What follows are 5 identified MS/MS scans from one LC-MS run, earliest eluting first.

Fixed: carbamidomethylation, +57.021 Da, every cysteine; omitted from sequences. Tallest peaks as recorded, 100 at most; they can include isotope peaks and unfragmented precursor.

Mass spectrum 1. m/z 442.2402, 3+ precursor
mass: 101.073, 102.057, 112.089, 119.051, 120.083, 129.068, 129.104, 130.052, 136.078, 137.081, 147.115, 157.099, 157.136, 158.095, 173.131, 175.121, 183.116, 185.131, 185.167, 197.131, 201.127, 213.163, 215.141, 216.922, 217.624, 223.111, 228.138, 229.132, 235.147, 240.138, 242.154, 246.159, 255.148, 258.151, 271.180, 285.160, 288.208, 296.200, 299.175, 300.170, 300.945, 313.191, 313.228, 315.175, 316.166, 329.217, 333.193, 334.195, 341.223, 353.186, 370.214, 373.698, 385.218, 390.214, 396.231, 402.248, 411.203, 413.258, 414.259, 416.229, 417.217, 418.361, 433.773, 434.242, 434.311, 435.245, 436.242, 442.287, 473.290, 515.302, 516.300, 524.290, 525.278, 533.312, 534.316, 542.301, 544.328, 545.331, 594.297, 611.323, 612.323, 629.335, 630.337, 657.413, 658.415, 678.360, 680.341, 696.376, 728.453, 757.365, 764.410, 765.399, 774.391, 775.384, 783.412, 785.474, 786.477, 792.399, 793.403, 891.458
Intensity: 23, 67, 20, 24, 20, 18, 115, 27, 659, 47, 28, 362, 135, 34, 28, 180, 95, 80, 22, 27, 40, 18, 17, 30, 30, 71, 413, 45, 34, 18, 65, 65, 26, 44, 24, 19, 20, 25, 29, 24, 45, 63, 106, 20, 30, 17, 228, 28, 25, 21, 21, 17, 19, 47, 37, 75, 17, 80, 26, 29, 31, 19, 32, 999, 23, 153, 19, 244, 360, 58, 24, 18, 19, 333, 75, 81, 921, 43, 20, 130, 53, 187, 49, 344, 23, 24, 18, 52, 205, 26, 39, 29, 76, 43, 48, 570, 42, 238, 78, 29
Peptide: KGNLESYVTSAR
How sure: confident, 99%
Mods: none
Share of listed intensity explained: 47%
Taxon: Brochothrix thermosphacta
Order not fixed by the main ion series: K1-N3
Interpreted peaks:
| m/z | ion |
|---|---|
| 102.057 | immonium E |
| 112.089 | immonium R-NH3 |
| 136.078 | immonium Y |
| 137.081 | immonium Y 13C |
| 158.095 | y1-NH3 |
| 173.131 | int. VT-CO |
| 175.121 | y1 |
| 183.116 | int. VT-H2O |
| 201.127 | int. VT |
| 217.624 | y4^2+ |
| 229.132 | y2-NH3 |
| 246.159 | y2 |
| 258.151 | y5-H2O^2+ |
| 285.160 | int. GNL |
| 300.170 | b3 |
| 316.166 | y3-NH3 |
| 333.193 | y3 |
| 334.195 | y3 13C |
| 396.231 | b4-NH3 |
| 413.258 | b4 |
| 414.259 | b4 13C |
| 416.229 | y4-H2O |
| 417.217 | y4-NH3 |
| 434.242 | y4 |
| 435.245 | y4 13C |
| 515.302 | y5-H2O |
| 524.290 | b5-H2O |
| 525.278 | b5-NH3 |
| 533.312 | y5 |
| 534.316 | y5 13C |
| 542.301 | b5 |
| 611.323 | b6-H2O |
| 612.323 | b6-H2O 13C |
| 629.335 | b6 |
| 630.337 | b6 13C |
| 678.360 | y6-H2O |
| 696.376 | y6 |
| 765.399 | y7-H2O |
| 774.391 | b7-H2O |
| 783.412 | y7 |
| 792.399 | b7 |
| 793.403 | b7 13C |
Probable co-eluting peptide: VGALAANIR (2+, m/z 442.78): b2 157.099, b3 228.138, y2 288.208, b4 341.223, y3 402.248, y4 473.290, y5 544.328, y6 657.413, y7 728.453, y8 785.474

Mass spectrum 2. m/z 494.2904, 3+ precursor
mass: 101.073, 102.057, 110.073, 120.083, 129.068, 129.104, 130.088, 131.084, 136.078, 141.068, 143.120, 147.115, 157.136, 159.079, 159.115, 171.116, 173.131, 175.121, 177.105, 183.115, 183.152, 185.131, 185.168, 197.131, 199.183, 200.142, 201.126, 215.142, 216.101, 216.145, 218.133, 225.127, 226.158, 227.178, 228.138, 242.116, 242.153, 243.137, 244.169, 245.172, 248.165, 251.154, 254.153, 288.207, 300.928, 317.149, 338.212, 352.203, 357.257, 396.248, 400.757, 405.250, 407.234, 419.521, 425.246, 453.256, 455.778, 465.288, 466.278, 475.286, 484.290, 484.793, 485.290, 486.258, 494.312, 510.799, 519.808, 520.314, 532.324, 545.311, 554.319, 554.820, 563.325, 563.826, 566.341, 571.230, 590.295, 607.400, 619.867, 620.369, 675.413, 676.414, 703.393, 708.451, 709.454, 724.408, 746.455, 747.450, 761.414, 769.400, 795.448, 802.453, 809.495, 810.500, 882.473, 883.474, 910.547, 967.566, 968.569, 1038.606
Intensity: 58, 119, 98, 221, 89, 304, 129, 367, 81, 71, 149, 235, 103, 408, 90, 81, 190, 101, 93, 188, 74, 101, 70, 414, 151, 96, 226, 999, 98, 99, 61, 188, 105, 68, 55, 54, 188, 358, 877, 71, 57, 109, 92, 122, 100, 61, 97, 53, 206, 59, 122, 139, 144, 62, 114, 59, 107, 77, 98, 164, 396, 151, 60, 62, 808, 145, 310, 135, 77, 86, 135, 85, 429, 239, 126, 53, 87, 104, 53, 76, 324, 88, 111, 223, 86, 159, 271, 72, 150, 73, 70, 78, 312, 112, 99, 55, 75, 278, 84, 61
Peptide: ELLSAGTTTIHLPK
How sure: confident, 99%
Mods: none
Share of listed intensity explained: 64%
Order not fixed by the main ion series: E1-L2, I10-H11
Interpreted peaks:
| m/z | ion |
|---|---|
| 101.073 | int. AG-CO |
| 102.057 | a1 |
| 110.073 | immonium H |
| 129.068 | int. AG |
| 129.104 | y1-H2O |
| 130.088 | y1-NH3 |
| 131.084 | int. SA-CO |
| 141.068 | int. SA-H2O |
| 147.115 | y1 |
| 159.079 | int. SA |
| 173.131 | int. LS-CO |
| 183.115 | int. LS-H2O |
| 199.183 | int. LL-CO |
| 201.126 | int. LS |
| 215.142 | a2 |
| 216.101 | int. SAG |
| 216.145 | a2 13C |
| 225.127 | b2-H2O |
| 226.158 | y2-H2O |
| 227.178 | int. LL |
| 243.137 | b2 |
| 244.169 | y2 |
| 245.172 | y2 13C |
| 251.154 | int. IH |
| 317.149 | int. SAGT |
| 338.212 | b3-H2O |
| 352.203 | int. TIH |
| 357.257 | y3 |
| 396.248 | y7-H2O^2+ |
| 405.250 | y7^2+ |
| 425.246 | b4-H2O |
| 455.778 | y8^2+ |
| 465.288 | int. TIHL |
| 475.286 | y9-H2O^2+ |
| 484.290 | y9^2+ |
| 484.793 | y9^2+ 13C |
| 485.290 | y9^2+ 13C2 |
| 510.799 | y10-H2O^2+ |
| 519.808 | y10^2+ |
| 520.314 | y10^2+ 13C |
| 554.319 | y11-H2O^2+ |
| 554.820 | y11-H2O^2+ 13C |
| 563.325 | y11^2+ |
| 563.826 | y11^2+ 13C |
| 607.400 | y5 |
| 619.867 | y12^2+ |
| 620.369 | y12^2+ 13C |
| 708.451 | y6 |
| 709.454 | y6 13C |
| 809.495 | y7 |
| 810.500 | y7 13C |
| 910.547 | y8 |
| 967.566 | y9 |
| 968.569 | y9 13C |
| 1038.606 | y10 |

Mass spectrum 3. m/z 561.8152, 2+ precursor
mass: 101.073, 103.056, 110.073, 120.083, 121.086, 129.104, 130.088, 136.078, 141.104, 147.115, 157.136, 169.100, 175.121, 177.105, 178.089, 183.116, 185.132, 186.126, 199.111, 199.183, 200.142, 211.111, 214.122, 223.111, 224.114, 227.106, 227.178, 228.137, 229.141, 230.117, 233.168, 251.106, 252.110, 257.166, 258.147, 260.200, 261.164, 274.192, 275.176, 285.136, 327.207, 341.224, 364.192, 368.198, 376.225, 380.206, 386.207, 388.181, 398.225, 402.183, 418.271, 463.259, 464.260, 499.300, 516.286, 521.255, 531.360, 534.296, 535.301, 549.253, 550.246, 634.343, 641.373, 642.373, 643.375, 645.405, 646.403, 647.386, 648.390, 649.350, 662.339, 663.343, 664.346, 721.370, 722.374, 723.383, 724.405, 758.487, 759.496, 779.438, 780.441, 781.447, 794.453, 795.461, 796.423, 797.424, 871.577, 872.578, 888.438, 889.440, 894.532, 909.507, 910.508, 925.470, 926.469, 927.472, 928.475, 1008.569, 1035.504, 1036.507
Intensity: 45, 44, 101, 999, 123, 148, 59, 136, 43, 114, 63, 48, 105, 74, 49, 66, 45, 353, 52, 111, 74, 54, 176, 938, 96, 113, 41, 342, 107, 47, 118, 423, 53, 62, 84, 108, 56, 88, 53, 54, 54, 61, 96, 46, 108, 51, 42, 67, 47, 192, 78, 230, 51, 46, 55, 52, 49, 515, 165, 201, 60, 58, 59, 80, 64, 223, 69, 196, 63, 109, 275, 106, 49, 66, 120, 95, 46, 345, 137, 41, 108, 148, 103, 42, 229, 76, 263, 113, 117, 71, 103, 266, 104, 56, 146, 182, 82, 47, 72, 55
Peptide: NVLFNFAAAR
How sure: confident, 99%
Mods: none
Share of listed intensity explained: 21%
Taxon: Brochothrix thermosphacta
Order not fixed by the main ion series: N5-A9
Interpreted peaks:
| m/z | ion |
|---|---|
| 120.083 | immonium F |
| 121.086 | immonium F 13C |
| 175.121 | y1 |
| 186.126 | a2 |
| 214.122 | b2 |
| 327.207 | b3 |
| 649.350 | y6 |
| 796.423 | y7 |
| 797.424 | y7 13C |
| 909.507 | y8 |
| 910.508 | y8 13C |
| 1008.569 | y9 |
Probable co-eluting peptide: SYIINLSAIK (2+, m/z 561.34): y1 147.115, b2 251.106, y2 260.200, b3 364.192, y4 418.271, y5 531.360, y6 645.405, y7 758.487, y8 871.577

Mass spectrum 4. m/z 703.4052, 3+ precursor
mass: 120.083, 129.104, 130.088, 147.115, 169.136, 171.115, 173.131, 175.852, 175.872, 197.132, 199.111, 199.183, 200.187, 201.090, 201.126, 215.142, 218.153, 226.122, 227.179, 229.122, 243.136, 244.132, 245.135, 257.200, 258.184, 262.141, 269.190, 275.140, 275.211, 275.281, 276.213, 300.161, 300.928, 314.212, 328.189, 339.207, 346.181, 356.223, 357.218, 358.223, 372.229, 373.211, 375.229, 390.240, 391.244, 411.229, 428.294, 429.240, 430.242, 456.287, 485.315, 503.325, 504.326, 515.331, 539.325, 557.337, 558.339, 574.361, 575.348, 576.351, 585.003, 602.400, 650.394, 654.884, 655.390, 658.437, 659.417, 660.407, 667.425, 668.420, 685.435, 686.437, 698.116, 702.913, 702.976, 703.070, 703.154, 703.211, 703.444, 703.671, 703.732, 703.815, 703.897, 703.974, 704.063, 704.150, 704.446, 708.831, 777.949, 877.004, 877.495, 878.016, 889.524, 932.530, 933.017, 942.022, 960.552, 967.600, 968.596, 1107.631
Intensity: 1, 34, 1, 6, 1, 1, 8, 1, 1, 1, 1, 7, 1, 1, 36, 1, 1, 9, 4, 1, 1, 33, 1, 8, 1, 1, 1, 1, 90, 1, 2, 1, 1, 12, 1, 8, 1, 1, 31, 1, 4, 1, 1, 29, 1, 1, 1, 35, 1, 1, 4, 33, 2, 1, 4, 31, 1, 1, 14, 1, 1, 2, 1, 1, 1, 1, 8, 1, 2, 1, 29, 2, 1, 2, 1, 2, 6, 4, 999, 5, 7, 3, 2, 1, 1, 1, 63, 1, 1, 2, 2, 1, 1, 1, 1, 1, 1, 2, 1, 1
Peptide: LIEPTFVFGHPLEISPLAK
How sure: fairly confident, 90%
Mods: none
Share of listed intensity explained: 7%
Taxon: Brochothrix thermosphacta
Order not fixed by the main ion series: P4-T5, F6-V7, F8-H10, P11-I14, P16-L17
Interpreted peaks:
| m/z | ion |
|---|---|
| 120.083 | immonium F |
| 129.104 | y1-H2O |
| 130.088 | y1-NH3 |
| 147.115 | y1 |
| 199.183 | a2 |
| 200.187 | a2 13C |
| 201.126 | y2-NH3 |
| 218.153 | y2 |
| 227.179 | b2 |
| 314.212 | y3-NH3 |
| 356.223 | b3 |
| 428.294 | y4 |
| 515.331 | y5 |
| 585.003 | y16^3+ |
| 654.884 | y12^2+ |
| 655.390 | y12^2+ 13C |
| 777.949 | y14^2+ |
| 877.004 | y16^2+ |
| 932.530 | y17-H2O^2+ |
| 933.017 | y17-NH3^2+ |
| 967.600 | y9 |
| 968.596 | y9 13C |

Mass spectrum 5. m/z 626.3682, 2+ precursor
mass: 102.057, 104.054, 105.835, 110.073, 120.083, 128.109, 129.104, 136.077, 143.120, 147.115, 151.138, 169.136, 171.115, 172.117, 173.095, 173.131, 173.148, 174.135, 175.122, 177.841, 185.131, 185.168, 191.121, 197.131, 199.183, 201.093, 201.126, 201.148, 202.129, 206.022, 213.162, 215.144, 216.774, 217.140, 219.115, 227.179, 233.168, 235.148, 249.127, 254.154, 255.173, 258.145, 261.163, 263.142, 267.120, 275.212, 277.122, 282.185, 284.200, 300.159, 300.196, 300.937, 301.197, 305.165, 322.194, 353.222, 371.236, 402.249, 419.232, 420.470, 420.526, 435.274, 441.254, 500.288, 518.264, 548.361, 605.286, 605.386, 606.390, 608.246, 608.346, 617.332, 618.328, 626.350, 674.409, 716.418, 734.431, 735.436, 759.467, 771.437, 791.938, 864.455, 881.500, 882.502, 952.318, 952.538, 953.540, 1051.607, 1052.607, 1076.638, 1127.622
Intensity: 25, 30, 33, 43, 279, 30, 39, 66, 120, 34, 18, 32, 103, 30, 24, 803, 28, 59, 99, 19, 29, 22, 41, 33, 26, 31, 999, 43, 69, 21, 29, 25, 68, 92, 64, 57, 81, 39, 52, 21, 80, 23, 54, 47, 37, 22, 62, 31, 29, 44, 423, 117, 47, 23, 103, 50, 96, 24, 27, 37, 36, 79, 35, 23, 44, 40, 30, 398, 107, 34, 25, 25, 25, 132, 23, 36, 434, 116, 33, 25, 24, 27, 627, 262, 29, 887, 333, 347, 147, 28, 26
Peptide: SLVAFEGLIFR
How sure: confident, 99%
Mods: none
Share of listed intensity explained: 81%
Taxon: Brochothrix thermosphacta
Order not fixed by the main ion series: S1-L2
Interpreted peaks:
| m/z | ion |
|---|---|
| 102.057 | immonium E |
| 120.083 | immonium F |
| 143.120 | int. VA-CO |
| 171.115 | int. VA |
| 172.117 | int. VA 13C |
| 173.131 | a2 |
| 174.135 | a2 13C |
| 175.122 | y1 |
| 185.168 | int. LV-CO |
| 191.121 | int. AF-CO |
| 199.183 | int. LI-CO |
| 201.126 | b2 |
| 202.129 | b2 13C |
| 213.162 | int. LV |
| 219.115 | int. AF |
| 227.179 | int. LI |
| 233.168 | int. IF-CO |
| 249.127 | int. FE-CO |
| 261.163 | int. IF |
| 277.122 | int. FE |
| 282.185 | b3-H2O |
| 284.200 | int. LVA |
| 300.159 | int. EGL |
| 300.196 | b3 |
| 301.197 | b3 13C |
| 305.165 | y2-NH3 |
| 322.194 | y2 |
| 353.222 | b4-H2O |
| 371.236 | b4 |
| 435.274 | y3 |
| 441.254 | y7^2+ |
| 548.361 | y4 |
| 605.386 | y5 |
| 606.390 | y5 13C |
| 716.418 | y6-H2O |
| 734.431 | y6 |
| 735.436 | y6 13C |
| 881.500 | y7 |
| 882.502 | y7 13C |
| 952.538 | y8 |
| 953.540 | y8 13C |
| 1051.607 | y9 |
| 1052.607 | y9 13C |

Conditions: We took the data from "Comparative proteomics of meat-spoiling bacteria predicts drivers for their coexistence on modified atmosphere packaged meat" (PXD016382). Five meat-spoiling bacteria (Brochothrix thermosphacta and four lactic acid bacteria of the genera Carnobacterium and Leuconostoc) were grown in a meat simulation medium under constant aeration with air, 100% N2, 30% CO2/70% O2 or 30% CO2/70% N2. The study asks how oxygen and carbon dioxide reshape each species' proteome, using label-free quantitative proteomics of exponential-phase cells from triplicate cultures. Proteolysis: trypsin. Note that the data were acquired on Q Exactive HF-X with HCD fragmentation.